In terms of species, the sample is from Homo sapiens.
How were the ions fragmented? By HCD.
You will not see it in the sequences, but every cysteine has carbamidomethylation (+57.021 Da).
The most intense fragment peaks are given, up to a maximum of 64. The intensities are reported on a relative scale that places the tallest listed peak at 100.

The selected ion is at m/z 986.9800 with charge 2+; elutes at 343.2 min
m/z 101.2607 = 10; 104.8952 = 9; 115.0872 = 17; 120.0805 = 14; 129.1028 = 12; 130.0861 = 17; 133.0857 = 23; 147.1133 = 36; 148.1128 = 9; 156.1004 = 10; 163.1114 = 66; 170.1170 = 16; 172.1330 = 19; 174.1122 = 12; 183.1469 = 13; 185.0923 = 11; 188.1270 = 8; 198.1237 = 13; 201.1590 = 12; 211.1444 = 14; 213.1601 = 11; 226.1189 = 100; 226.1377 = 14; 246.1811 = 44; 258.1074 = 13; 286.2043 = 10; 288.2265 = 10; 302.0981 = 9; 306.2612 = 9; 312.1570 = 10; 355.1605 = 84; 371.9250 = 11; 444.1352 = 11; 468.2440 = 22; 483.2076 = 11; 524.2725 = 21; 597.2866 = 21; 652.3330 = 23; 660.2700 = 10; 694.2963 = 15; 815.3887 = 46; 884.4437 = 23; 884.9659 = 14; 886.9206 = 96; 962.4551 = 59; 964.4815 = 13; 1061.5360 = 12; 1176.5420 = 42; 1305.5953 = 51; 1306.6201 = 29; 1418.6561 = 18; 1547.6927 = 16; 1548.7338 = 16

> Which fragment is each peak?
147.1133 → y1 +K
246.1811 → y2 +V
524.2725 → y4 +YD
652.3330 → y5 +Q
815.3887 → y6 +Y
962.4551 → y7 +F
1061.5360 → y8 +V
1176.5420 → y9 +D
1305.5953 → y10 +E
1418.6561 → y11 +L
886.9206 → y14++ +PQE
129.1028 → y1-H2O
130.0861 → y1-NH3
355.1605 → internal PQE
468.2440 → internal PQEL
597.2866 → internal PQELE
120.0805 → F immonium

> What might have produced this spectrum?
LSPQELEDVFYQYDVK
Reliability: very high
Other candidates: -